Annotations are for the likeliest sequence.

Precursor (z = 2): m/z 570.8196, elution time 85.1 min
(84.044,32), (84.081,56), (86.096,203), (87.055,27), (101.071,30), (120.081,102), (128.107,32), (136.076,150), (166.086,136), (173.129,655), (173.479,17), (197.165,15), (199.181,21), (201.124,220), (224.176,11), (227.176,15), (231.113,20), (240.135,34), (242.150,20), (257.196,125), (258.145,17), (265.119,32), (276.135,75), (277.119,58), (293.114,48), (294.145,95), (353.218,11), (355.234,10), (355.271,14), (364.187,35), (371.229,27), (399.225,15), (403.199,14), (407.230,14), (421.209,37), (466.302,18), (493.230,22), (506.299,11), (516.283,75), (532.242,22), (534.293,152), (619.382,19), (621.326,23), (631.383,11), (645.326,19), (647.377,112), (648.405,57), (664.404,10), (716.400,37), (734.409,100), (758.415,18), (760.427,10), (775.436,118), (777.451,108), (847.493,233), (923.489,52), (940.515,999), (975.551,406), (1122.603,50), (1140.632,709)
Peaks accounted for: 940.515 -> y7, 1140.632 -> precursor, 173.129 -> a2, 975.551 -> b8, 847.493 -> b7, 201.124 -> b2, 86.096 -> Imm-L/I, 534.293 -> int(IYEK), 136.076 -> Imm-Y, 166.086 -> y1, 777.451 -> y6, 120.081 -> Imm-F, 734.409 -> b6, 294.145 -> y2, 276.135 -> y2-H2O, 277.119 -> y2-NH3, 648.405 -> y5, 84.081 -> Imm-K-NH3, 923.489 -> y7-NH3, 293.114 -> int(YE), 421.209 -> int(YEK), 716.400 -> b6-H2O, 364.187 -> b3, 240.135 -> int(EK-H2O), 84.044 -> Imm-E-H2O, 265.119 -> int(YE-CO), 101.071 -> Imm-Q, 371.229 -> int(EKL), 621.326 -> b5, 493.230 -> b4, 199.181 -> int(LI-CO), 242.150 -> int(IQ), 258.145 -> int(EK), 227.176 -> int(LI), 407.230 -> y3, 403.199 -> int(YEK-H2O), 355.271 -> int(KLI), 353.218 -> int(EKL-H2O), 631.383 -> y5-NH3, 760.427 -> y6-NH3, 355.234 -> int(LIQ)
Best hit: SIYEKLIQF
ID confidence: near certain, 99%
Mods: none
Theoretical neutral mass: 1139.6227 Da
Error: +1.7 ppm
Share of listed intensity explained: 87%
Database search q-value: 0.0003
Protein: SAP30-binding protein (SAP30BP, Q9UHR5)
Taxon: Homo sapiens

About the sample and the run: Species of origin: Homo sapiens. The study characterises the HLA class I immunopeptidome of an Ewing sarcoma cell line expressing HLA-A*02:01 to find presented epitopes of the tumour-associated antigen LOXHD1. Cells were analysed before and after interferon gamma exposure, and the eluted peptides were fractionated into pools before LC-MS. Recorded for this sample: run type: fraction series; strain: SK-N-MC expressing HLA-A*02:01; material: cells; health: Ewing sarcoma; treatment: untreated; extract: HLA class I peptides (bb7.2 immunoprecipitation); fraction: 3. These peptides were analyzed without prior protease digestion. Instrument of acquisition: Orbitrap Fusion.